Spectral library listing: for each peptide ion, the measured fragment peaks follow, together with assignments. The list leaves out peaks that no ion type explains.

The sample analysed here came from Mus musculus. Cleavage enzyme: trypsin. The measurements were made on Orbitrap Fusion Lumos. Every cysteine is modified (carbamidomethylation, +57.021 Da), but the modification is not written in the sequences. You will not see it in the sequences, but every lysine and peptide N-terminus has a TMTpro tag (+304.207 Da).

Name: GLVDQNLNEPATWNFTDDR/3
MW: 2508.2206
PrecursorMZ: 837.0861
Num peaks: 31
101.07 207 immonium Q
102.06 190 immonium E
120.08 415 immonium F
141.10 222 internal PA-CO
159.09 194 immonium W
169.10 211 internal PA
175.12 551 y(1)
200.14 94 internal NL-CO
215.11 187 internal VD
216.10 105 internal DQ-CO
221.13 100 internal FT-CO
228.13 102 internal NL
244.09 346 internal DQ
249.13 161 internal FT
290.15 527 y(2)
305.21 176 cleaved tag
362.24 212 b(1)
447.33 148 a(2)
475.32 911 b(2)
546.40 95 a(3)
574.39 999 b(3)
653.29 176 y(5)
689.42 742 b(4)
767.33 239 y(6)
817.48 315 b(5)
931.52 458 b(6)
953.42 216 y(7)
1044.60 85 b(7)
1054.47 217 y(8)
1125.50 124 y(9)
1222.56 547 y(10)
Conf.: 99%

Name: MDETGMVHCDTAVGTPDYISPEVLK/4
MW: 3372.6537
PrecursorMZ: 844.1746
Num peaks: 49
110.07 301 immonium H
136.08 601 immonium Y
157.10 115 internal VG
185.09 208 internal SP
199.11 261 internal TP
201.13 94 internal IS
213.09 508 internal PD
227.10 597 internal PE
305.22 100 cleaved tag
314.14 248 internal TPD
326.17 220 internal PEV
376.15 204 internal PDY
413.21 82 internal SPEV
436.26 77 b(1)
445.29 162 y(5)^2
451.32 999 y(1)
551.28 122 b(2)
564.41 987 y(2)
603.29 172 b(8)^2
663.48 509 y(3)
680.33 89 b(3)
683.30 132 b(9)^2
740.82 306 b(10)^2
741.31 363 b(10)^2 M+1
781.37 69 b(4)
782.34 322 b(11)-H2O^2
782.84 390 b(11)-H2O^2 M+1
791.34 347 b(11)^2
791.84 407 b(11)^2 M+1
792.52 187 y(4)
817.85 361 b(12)-H2O^2
826.86 426 b(12)^2
827.36 589 b(12)^2 M+1
838.40 150 b(5)
876.39 318 b(13)^2
876.89 414 b(13)^2 M+1
889.57 528 y(5)
904.90 164 b(14)^2
905.41 270 b(14)^2 M+1
941.44 79 a(6)
942.44 91 a(6) M+1
946.43 150 b(15)-H2O^2
946.93 226 b(15)-H2O^2 M+1
955.43 82 b(15)^2
955.93 158 b(15)^2 M+1
969.44 349 b(6)
976.61 222 y(6)
1068.51 436 b(7)
1205.58 88 b(8)
Conf.: 99%

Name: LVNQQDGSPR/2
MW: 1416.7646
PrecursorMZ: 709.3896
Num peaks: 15
112.09 75 immonium R-NH3
175.12 146 y(1)
255.15 383 y(2)-NH3
272.17 165 y(2)
305.22 164 cleaved tag
390.31 119 a(1)
398.21 116 y(4)-H2O
416.23 999 y(4)
418.30 238 b(1)
517.37 186 b(2)
631.41 94 b(3)
759.48 93 b(4)
901.42 116 y(8)
1000.49 92 y(9)
1002.56 80 b(6)
Conf.: 99%

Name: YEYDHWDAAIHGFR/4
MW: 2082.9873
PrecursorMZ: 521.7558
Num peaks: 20
102.06 64 immonium E
110.07 999 immonium H
120.08 153 immonium F
136.08 148 immonium Y
159.09 177 immonium W
175.12 170 y(1)
195.09 38 internal HG
253.10 40 internal DH
258.64 106 y(4)^2
305.21 93 cleaved tag
379.21 214 y(3)
468.28 52 b(1)
506.74 65 b(5)^2
516.27 106 y(4)
597.33 65 b(2)
657.29 208 b(7)^2
692.82 68 b(8)^2
771.43 45 y(7)
875.41 171 b(4)
886.47 49 y(8)
Conf.: 99%

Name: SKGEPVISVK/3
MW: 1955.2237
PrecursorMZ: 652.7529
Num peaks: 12
305.22 460 cleaved tag
392.25 107 b(1)
451.32 999 y(1)
505.81 259 b(4)^2
550.39 133 y(2)
554.34 107 b(5)^2
603.87 234 b(6)^2
637.42 393 y(3)
660.41 87 b(7)^2
750.51 181 y(4)
946.63 206 y(6)
1010.61 126 b(4)
Conf.: 99%